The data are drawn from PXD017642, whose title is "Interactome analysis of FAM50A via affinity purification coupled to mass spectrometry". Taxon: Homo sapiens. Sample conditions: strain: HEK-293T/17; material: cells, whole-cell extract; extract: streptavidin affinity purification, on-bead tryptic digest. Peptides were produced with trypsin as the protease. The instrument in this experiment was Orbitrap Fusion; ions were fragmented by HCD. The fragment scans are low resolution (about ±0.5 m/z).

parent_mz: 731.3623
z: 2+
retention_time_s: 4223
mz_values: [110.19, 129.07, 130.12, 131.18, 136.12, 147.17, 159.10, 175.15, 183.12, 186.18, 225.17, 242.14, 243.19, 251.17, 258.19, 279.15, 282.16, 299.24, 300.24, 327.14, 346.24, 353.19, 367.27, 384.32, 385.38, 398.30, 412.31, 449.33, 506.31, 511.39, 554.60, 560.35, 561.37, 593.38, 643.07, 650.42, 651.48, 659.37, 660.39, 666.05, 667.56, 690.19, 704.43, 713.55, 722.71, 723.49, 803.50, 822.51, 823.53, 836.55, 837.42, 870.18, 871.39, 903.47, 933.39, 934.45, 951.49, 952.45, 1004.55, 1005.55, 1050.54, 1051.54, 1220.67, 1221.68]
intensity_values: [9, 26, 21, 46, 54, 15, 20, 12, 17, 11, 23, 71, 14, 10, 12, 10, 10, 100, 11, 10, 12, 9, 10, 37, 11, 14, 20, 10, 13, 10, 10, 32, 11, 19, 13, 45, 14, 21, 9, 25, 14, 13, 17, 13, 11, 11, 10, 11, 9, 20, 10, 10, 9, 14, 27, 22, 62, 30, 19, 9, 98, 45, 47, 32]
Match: LQGIVS[+27.9949]WGSGCAQK 0.40
Neutral mass: 1460.710 Da
Ion assignments:
| m/z | ion |
|---|---|
| 147.17 | y(1) |
| 346.24 | y(3) |
| 449.33 | y(4) |
| 506.31 | y(5) |
| 593.38 | y(6) |
| 650.42 | y(7) |
| 836.55 | y(8) |
| 951.49 | y(9) |
| 1050.54 | y(10) |
| 1220.67 | y(12) |
| 242.14 | b(2) |
| 299.24 | b(3) |
| 412.31 | b(4) |
| 511.39 | b(5) |
| 258.19 | y(2)-NH3 |
| 225.17 | b(2)-NH3 |
| 282.16 | b(3)-NH3 |
| 384.32 | a(4) |
| 722.71 | precursor-H2O(2+) |
| 159.10 | imm(W) |
| 651.48 | y(7) M+1 |
| 837.42 | y(8) M+1 |
| 952.45 | y(9) M+1 |
| 1051.54 | y(10) M+1 |
| 1221.68 | y(12) M+1 |